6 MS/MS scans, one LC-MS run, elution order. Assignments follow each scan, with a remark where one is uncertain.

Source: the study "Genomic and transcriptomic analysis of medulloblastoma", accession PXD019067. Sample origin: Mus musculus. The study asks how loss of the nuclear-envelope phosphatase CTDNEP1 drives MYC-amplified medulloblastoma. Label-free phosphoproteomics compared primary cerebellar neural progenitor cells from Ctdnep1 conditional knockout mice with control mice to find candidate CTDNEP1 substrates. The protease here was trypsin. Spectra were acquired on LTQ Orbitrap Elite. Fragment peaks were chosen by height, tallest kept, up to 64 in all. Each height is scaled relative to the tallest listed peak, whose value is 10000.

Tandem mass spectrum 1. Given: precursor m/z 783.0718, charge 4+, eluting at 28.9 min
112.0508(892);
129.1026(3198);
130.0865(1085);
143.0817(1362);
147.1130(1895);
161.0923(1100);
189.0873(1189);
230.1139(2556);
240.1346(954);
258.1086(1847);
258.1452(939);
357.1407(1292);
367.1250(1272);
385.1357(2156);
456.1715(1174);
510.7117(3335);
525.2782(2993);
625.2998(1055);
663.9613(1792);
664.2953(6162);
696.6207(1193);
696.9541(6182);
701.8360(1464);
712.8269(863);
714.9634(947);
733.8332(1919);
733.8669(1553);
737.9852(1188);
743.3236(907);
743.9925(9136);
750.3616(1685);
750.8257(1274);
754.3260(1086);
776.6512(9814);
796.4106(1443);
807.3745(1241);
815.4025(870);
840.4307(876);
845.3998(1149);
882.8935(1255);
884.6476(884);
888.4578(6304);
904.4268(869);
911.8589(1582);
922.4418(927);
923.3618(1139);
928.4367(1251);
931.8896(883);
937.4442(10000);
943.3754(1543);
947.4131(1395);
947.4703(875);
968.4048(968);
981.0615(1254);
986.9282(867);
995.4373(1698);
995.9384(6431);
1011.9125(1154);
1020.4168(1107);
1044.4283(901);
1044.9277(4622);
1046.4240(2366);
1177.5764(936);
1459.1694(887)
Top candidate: STSEDC[Carbamidomethyl]KDSSTETEHQLSSPGSSS[Phospho]PGHSK
Certainty: weak
Runners-up: STSEDC[Carbamidomethyl]KDSSTETEHQLSSPGSS[Phospho]SPGHSK [very weak]; STSEDC[Carbamidomethyl]KDSSTETEHQLSSPGS[Phospho]SSPGHSK [very weak]
The fragments leave the site open.
Species: Mus musculus | Neutral mass: 3128.258 Da
Peak assignments under the best match:
y_1 147.1130
y_5 525.2782
y_9 923.3618
y_10 1020.4168
y_10^2 510.7117
y_27^3 981.0615
b_2 189.0873
b_16^2 911.8589
b_17^2 968.4048
b_18^2 1011.9125
y_1-H2O 129.1026
y_1-NH3 130.0865
y_10-H3PO4 922.4418
b_3-H2O 258.1086
b_19-H2O^2 1046.4240
a_2 161.0923

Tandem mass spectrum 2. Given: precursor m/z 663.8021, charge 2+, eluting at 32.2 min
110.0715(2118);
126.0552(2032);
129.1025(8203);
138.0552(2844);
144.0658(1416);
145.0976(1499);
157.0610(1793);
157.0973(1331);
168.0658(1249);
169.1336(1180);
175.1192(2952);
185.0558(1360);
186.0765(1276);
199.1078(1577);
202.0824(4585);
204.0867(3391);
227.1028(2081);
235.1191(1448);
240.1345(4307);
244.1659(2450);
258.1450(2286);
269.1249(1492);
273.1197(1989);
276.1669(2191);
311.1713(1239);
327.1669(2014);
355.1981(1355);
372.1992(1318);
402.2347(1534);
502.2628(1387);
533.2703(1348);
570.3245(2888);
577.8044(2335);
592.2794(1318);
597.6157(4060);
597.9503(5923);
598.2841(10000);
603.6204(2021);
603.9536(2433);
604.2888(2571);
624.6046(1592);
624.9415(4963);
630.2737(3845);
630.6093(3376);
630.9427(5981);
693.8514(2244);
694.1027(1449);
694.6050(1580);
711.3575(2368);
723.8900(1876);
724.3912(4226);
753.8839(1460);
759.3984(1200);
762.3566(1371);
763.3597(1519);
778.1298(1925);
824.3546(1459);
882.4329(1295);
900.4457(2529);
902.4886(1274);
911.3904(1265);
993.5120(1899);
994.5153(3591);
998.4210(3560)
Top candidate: GVTASSSS[Phospho]PASAPK
Certainty: weak
Runners-up: GVTASSS[Phospho]SPASAPK [very weak]
The fragments leave the site open.
Species: Mus musculus | Neutral mass: 1325.590 Da
Peak assignments under the best match:
y_2 244.1659
y_4 402.2347
y_6 570.3245
y_8 824.3546
y_9 911.3904
y_10 998.4210
b_2 157.0973
b_3 258.1450
y_10-H3PO4 900.4457
b_3-H2O 240.1345
b_4-H2O 311.1713
a_2 129.1025
PASA internal 327.1669

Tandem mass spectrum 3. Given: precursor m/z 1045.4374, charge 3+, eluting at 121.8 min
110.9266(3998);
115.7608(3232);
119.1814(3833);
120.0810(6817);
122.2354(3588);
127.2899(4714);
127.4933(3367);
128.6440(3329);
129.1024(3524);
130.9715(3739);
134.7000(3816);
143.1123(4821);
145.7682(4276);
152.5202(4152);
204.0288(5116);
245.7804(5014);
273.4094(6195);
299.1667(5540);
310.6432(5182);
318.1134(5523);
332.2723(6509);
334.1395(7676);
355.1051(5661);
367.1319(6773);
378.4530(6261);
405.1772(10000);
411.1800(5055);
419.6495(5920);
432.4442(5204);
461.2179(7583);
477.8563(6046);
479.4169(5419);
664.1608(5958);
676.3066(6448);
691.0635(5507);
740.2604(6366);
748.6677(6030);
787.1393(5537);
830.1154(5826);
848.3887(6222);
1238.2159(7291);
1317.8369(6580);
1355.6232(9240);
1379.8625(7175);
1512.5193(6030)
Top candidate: ADFAVVAGDEAS[Phospho]PTTGGSSGENEGTAGSAGPC[Carbamidomethyl]K
Certainty: very weak
Runners-up: ADFAVVAGDEASPTTGGSS[Phospho]GENEGTAGSAGPC[Carbamidomethyl]K [very weak]; ADFAVVAGDEASPTTGGS[Phospho]SGENEGTAGSAGPC[Carbamidomethyl]K [very weak]; ADFAVVAGDEASPTTGGSSGENEGT[Phospho]AGSAGPC[Carbamidomethyl]K [very weak]
The fragments leave the site open.
Neutral mass: 3133.290 Da
Peak assignments under the best match:
y_4 461.2179
y_7 676.3066
y_9 848.3887
b_3 334.1395
b_4 405.1772
y_1-H2O 129.1024
immonium F 120.0810

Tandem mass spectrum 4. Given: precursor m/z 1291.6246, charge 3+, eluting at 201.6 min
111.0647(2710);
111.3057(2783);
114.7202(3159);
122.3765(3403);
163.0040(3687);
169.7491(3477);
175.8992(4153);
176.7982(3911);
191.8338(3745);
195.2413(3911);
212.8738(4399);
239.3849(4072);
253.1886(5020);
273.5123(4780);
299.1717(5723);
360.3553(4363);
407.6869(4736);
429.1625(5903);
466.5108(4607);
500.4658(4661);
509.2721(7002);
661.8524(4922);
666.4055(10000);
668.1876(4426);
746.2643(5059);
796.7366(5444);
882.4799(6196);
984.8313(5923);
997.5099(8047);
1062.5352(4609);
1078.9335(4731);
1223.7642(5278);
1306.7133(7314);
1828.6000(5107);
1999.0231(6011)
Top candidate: GIQNIDPESDPYVTPGSVLGGTTTS[Phospho]PIVDTDHQLLR
Certainty: very weak
Runners-up: GIQNIDPESDPYVT[Phospho]PGSVLGGTTTSPIVDTDHQLLR [very weak]
The fragments leave the site open.
Neutral mass: 3871.852 Da
Peak assignments under the best match:
y_5 666.4055
y_7 882.4799
y_8 997.5099
y_11 1306.7133
b_3 299.1717
b_5-NH3 509.2721
DPES internal 429.1625

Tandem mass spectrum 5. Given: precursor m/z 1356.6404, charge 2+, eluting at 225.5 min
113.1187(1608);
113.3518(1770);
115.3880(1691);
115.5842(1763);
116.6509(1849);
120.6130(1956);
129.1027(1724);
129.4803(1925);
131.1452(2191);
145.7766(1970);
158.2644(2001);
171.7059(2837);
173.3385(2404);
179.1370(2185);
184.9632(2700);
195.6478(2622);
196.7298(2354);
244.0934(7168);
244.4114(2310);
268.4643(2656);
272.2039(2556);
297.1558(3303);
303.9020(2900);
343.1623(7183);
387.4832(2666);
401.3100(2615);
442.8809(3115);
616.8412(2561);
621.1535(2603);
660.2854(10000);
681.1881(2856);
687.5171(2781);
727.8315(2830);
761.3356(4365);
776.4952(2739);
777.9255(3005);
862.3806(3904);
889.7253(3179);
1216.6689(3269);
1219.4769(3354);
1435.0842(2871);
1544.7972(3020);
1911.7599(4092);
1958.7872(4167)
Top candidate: ENVIPLLVTSNS[Phospho]DQFLTTPDGDEK
Certainty: very weak
Runners-up: ENVIPLLVTS[Phospho]NSDQFLTTPDGDEK [very weak]; ENVIPLLVT[Phospho]SNSDQFLTTPDGDEK [very weak]
The fragments leave the site open.
Neutral mass: 2711.266 Da
Peak assignments under the best match:
y_6 660.2854
y_7 761.3356
y_8 862.3806
b_2 244.0934
b_3 343.1623
y_1-H2O 129.1027

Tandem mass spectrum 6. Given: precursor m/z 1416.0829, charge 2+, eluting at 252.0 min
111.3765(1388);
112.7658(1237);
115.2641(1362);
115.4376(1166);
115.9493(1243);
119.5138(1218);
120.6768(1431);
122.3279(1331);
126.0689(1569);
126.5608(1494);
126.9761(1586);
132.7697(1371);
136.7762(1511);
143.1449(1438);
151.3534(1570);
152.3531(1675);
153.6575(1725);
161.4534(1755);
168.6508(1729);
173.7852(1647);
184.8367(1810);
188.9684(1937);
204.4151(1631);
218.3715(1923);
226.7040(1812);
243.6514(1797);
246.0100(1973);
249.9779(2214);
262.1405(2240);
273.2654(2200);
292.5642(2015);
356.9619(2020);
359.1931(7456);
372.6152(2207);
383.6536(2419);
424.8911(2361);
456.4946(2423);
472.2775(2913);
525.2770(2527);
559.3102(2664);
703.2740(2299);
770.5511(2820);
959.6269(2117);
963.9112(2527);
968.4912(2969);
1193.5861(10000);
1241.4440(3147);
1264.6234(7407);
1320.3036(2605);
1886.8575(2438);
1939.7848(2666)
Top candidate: [Gln->pyro-Glu]-QITQEDDDS[Phospho]DEEVAPENFFSLPDK
Certainty: weak
Runners-up: [Gln->pyro-Glu]-QIT[Phospho]QEDDDSDEEVAPENFFSLPDK [very weak]
The fragments leave the site open.
Species: Mus musculus | Neutral mass: 2830.151 Da
Peak assignments under the best match:
y_2 262.1405
y_3 359.1931
y_4 472.2775
y_5 559.3102
y_10 1193.5861
y_11 1264.6234
b_11-H3PO4 1241.4440